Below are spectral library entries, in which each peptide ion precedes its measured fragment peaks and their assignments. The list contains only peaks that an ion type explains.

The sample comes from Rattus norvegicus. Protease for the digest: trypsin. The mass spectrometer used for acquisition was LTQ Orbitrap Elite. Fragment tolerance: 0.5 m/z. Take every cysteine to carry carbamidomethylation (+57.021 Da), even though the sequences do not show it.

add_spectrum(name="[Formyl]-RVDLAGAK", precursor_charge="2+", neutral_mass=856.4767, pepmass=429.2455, peaks=[(129.07,1599,"y1-H2O"),(147.12,2201,"y1"),(200.15,601,"y2-H2O"),(218.17,776,"y2"),(275.16,2164,"y3"),(346.08,1310,"y4"),(399.22,7070,"b3"),(400.04,1298,"b3 13C"),(459.30,4873,"y5"),(512.24,3887,"b4"),(574.37,1570,"y6"),(583.34,3555,"b5"),(640.30,8022,"b6"),(711.41,10000,"b7")])
How sure: 90%